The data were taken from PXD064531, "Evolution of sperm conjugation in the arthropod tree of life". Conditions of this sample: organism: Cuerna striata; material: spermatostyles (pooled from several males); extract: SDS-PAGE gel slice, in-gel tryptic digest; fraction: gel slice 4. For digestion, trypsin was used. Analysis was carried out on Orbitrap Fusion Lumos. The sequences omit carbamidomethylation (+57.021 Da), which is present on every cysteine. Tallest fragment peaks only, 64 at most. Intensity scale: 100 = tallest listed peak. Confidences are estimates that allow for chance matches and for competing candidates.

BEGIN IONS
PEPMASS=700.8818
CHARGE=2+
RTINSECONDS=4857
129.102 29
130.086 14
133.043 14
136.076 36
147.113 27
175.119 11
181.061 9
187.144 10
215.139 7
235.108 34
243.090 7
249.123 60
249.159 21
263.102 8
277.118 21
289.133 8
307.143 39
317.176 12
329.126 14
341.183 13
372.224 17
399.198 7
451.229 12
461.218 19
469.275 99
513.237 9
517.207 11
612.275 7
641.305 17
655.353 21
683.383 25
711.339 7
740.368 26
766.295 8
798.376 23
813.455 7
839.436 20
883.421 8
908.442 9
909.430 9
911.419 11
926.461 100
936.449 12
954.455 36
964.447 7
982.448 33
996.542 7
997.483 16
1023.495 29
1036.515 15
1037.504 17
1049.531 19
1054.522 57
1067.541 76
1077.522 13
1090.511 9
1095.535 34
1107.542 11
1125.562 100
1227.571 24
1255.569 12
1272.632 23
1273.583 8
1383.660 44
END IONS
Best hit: LYQELVWPPQK
Estimated confidence: confident, 99%
Other possibilities: none
Mods: none
Calculated mass: 1399.7500 Da
Error: -0.7 ppm
Intensity explained: 19%
Backbone bonds with an ion: 5 of 10
From protein: BLUF domain-containing protein (g.17420, A0A1B6GFK8)
Protein positions: 232-242
Order taken from the database: L1-Q3, E4-V6, P9-Q10
What each peak is: 147.113 is y1+, 372.224 is y3+, 469.275 is y4+, 655.353 is y5+, 996.542 is y8+, 129.102 is y1-H2O+, 130.086 is y1-NH3+, 249.159 is a2+, 136.076 is immonium Y